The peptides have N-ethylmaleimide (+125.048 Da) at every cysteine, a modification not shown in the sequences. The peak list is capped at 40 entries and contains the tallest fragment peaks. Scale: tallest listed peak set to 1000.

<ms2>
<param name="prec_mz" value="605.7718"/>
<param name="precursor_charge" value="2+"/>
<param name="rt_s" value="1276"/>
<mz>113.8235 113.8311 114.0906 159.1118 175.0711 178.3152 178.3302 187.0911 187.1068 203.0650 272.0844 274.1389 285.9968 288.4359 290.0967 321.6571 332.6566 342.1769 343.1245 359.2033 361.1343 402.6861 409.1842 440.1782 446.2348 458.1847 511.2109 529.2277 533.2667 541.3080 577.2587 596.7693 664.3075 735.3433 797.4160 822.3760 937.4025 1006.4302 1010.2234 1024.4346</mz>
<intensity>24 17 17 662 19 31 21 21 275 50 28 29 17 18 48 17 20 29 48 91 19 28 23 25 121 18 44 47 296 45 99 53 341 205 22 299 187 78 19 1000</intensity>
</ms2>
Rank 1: SVSDSAMSSPSR, 0.99
Elemental formula: C46H79N15O21S; Calculated mass: 1209.5296 Da; Matched intensity: 88%; Cleavages seen: 8 of 11; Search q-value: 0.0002; Protein match: BY PROTMAP: gi|342321174|gb|EGU13109.1| Proteophosphoglycan ppg4 [Rhodotorula glutinis ATCC 204091] (FGENESH: predicted gene_12.185, A0A0K3CKH1); Position in protein: 322-333; Species: Rhodotorula toruloides; Neutral mass: 1209.529 Da; Residues the ladder does not order: S1-V2, P10-R12
Explained peaks:
- a2, 159.1118
- internal SS, 175.0711
- b2, 187.1068
- internal SD, 203.0650
- b3, 274.1389
- internal SDS, 290.0967
- y6++, 332.6566
- y3-NH3, 342.1769
- y3, 359.2033
- internal SDSA, 361.1343
- y8-H2O++, 402.6861
- y4, 446.2348
- b5-H2O, 458.1847
- b6-H2O, 529.2277
- y5, 533.2667
- precursor-H2O++, 596.7693
- y6, 664.3075
- y7, 735.3433
- y8, 822.3760
- y9, 937.4025
- y10-H2O, 1006.4302
- y10, 1024.4346

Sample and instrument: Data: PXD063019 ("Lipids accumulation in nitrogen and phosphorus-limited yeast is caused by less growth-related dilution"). Species in the dataset: Yarrowia lipolytica and Rhodotorula toruloides. Recorded for this sample: strain: IFO0880; material: cells; method: label-free data-dependent acquisition, Orbitrap Fusion Lumos. Digestion enzyme: trypsin. Ion dissociation was performed by HCD.